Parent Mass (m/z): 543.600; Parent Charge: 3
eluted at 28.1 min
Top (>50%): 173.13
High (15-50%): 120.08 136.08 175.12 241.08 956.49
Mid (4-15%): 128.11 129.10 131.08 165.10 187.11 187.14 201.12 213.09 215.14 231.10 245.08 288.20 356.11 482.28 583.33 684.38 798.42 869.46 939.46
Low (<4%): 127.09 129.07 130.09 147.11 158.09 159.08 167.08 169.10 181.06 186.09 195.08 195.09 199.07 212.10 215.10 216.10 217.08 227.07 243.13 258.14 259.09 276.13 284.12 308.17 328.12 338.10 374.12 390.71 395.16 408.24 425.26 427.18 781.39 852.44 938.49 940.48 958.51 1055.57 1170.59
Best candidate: SIEEDVSANTTGHLR - firm
Modifications: none
Elemental formula: C66H109N21O27
Monoisotopic mass: 1627.7802 Da
Cleavages seen: 12 of 14
Measured neutral mass: 1627.778 Da
Residues whose order the peaks leave open: S1-I2
Assignments: 131.08: SA-CO internal, 158.09: y1-NH3, 159.08: SA internal, 169.10: VS-H2O internal, 173.13: a2, 175.12: y1, 186.09: AN internal, 187.11: VS internal, 195.09: GH internal, 201.12: b2, 215.10: DV internal, 215.14: IE-CO internal, 216.10: NT internal, 217.08: ED-CO internal, 227.07: ED-H2O internal, 231.10: EE-CO internal, 241.08: EE-H2O internal, 243.13: IE internal, 245.08: ED internal, 258.14: VSA internal, 259.09: EE internal, 288.20: y2, 308.17: GHL internal, 356.11: EED-H2O internal, 374.12: EED internal, 390.71: y7-H2O++, 408.24: y3-NH3, 425.26: y3, 482.28: y4, 583.33: y5, 684.38: y6, 781.39: y7-NH3, 798.42: y7, 869.46: y8, 939.46: y9-NH3, 956.49: y9, 1055.57: y10, 1170.59: y11

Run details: enzyme=trypsin. Peptide fragmentation: HCD.